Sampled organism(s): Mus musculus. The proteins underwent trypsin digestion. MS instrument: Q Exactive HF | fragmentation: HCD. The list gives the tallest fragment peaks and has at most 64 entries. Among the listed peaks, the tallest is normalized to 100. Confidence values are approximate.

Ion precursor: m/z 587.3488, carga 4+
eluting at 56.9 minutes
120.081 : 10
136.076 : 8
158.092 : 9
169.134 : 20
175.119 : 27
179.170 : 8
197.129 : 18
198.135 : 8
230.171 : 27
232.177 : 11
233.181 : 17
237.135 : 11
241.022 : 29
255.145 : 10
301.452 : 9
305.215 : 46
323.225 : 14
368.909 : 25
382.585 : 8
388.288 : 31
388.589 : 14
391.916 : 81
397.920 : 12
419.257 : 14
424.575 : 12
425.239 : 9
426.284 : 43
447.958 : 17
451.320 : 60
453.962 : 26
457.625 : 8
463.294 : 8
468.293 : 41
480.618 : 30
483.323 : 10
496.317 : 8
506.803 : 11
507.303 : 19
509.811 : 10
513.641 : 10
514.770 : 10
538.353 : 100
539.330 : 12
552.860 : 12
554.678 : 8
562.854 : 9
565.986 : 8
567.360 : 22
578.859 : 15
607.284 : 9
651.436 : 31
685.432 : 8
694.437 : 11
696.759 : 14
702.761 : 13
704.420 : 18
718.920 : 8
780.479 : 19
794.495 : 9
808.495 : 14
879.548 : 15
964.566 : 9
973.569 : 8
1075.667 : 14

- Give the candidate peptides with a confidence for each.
  [+304.2071]-NK[+304.2071]PRS[+79.9663]PVVELSK[+304.2071] 99%

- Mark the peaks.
  305.22  intact tag
368.91  b(4)+++
419.26  b(1)
424.58  b(5)+++
425.24  int(PVVE)
426.28  b(2)++
451.32  y(1)
538.35  y(2)
552.86  b(4)++
562.85  p-H3PO4++++
565.99  b(9)+++
651.44  y(3)
685.43  b(7)-H3PO4++
780.48  y(4)
879.55  y(5)
964.57  y(11)++
1075.67  y(7)

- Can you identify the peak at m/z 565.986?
  That peak, m/z 565.986, is b(9)+++: the first 9 residues (NKPRSPVVE), charge 3+.

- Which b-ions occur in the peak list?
  b1, b2, b4, b5 and b9.

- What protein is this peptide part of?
  Beta-adrenergic receptor kinase 1 (Grk2, Q99MK8), residues 666 to 677.